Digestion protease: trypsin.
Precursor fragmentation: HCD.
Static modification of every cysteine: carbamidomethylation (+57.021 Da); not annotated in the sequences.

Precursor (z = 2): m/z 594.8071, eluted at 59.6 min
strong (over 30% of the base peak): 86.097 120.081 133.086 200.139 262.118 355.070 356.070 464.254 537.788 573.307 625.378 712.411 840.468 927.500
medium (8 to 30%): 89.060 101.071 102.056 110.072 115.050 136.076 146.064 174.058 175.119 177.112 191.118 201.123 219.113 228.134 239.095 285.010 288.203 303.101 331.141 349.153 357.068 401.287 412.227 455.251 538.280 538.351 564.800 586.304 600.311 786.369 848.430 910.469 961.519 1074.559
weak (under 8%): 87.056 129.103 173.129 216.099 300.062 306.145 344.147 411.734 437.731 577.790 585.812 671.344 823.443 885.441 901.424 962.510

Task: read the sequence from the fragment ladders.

In neutral form, the 2+ precursor at m/z 594.8071 has a mass of 1187.600 Da.

y ladder, starting at 19.018 for water plus a proton, read from the C-terminus:
y1 175.119: +156.101 = R
y2 288.203: +113.084 = L/I
y3 401.287: +113.084 = L/I
y4 538.351: +137.064 = H
y5 625.378: +87.027 = S
y6 712.411: +87.033 = S
y7 840.468: +128.057 = Q
y8 927.500: +87.032 = S
From the end of the y ladder to the whole peptide (MH+): 261.11 = maybe F + N; order not shown

b series | from N-terminus | start H+ (1.007):
b? 115.050: +114.043 = a gap consistent with N, or G + G
b? 262.118: +147.068 = F
b? 349.153: +87.035 = S
b? 901.424: +552.271 = residues left unassigned
Delta mass, final b ion to full peptide (MH+ minus water): 269.17 = maybe L/I + R; order not shown

These singly charged ions give only part of the sequence: (114.043 Da)FSQSSHLLR. Leu and Ile weigh the same, so both are written L.

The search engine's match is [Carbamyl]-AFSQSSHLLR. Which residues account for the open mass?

[Carbamyl]-A weighs 114.043, for the gap of 114.043.
The whole peptide comes to 1187.605 Da, against 1187.600 measured.

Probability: 0.90
Interpreted peaks: 175.119 (y1) | 288.203 (y2) | 401.287 (y3) | 538.351 (y4) | 625.378 (y5) | 712.411 (y6) | 840.468 (y7) | 927.500 (y8) | 464.254 (y8^2) | 537.788 (y9^2) | 115.050 (b1) | 262.118 (b2) | 349.153 (b3) | 901.424 (b8) | 823.443 (y7-NH3) | 411.734 (y7-H2O^2) | 412.227 (y7-NH3^2) | 910.469 (y8-NH3) | 455.251 (y8-H2O^2) | 331.141 (b3-H2O) | 87.056 (a1) | 216.099 (SQ internal) | 86.097 (immonium L/I) | 101.071 (immonium Q) | 110.072 (immonium H) | 120.081 (immonium F)